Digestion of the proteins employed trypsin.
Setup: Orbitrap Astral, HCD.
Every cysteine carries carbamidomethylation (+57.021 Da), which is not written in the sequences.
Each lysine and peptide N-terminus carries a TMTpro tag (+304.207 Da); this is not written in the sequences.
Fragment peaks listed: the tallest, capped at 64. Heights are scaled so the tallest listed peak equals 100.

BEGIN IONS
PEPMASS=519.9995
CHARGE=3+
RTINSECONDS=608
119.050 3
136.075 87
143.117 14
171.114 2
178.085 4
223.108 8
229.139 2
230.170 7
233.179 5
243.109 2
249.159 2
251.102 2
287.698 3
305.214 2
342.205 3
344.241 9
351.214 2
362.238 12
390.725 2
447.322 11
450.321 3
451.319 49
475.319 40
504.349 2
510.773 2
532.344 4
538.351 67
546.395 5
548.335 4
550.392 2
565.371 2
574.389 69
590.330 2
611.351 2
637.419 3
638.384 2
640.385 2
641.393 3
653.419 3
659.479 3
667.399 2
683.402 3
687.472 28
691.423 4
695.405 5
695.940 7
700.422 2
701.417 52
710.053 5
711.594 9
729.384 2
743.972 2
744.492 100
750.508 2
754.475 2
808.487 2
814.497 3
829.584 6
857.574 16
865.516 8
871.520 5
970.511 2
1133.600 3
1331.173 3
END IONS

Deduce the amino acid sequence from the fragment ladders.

Precursor m/z = 519.9995, charge = 3+, neutral mass = 1556.977 Da.

With water plus a proton (19.018) as the starting point, the y ladder from the C-terminus reads:
y1 451.319: +432.301 = K(+304.21)
y2 538.351: +87.032 = S
y3 701.417: +163.066 = Y
y4 814.497: +113.080 = L/I
y5 871.520: +57.023 = G
Remainder from the last y ion to MH+: 686.46 = an unassigned stretch

b-ion ladder, read starting at the N-terminus, from a single proton (1.007):
b1 362.238: +361.231 = G with the terminal +304.21
b2 475.319: +113.081 = L/I
b3 574.389: +99.070 = V
b4 687.472: +113.083 = L/I
b5 744.492: +57.020 = G
b6 857.574: +113.082 = L/I
The last b ion falls 682.40 short of MH+ minus water, which corresponds to an unassigned stretch

Match: GLVLGIYSK, calculated mass 1556.979 Da. The ladders do not distinguish L from I.

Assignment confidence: very high, 99%
Peak identities:
136.075: imm. Y
143.117: int. LG-CO
171.114: int. LG
223.108: int. YS-CO
251.102: int. YS
305.214: intact tag
342.205: y3-H2O++
351.214: y3++
362.238: b1
447.322: a2
451.319: y1
475.319: b2
538.351: y2
546.395: a3
574.389: b3
659.479: a4
683.402: y3-H2O
687.472: b4
701.417: y3
744.492: b5
814.497: y4
829.584: a6
857.574: b6
871.520: y5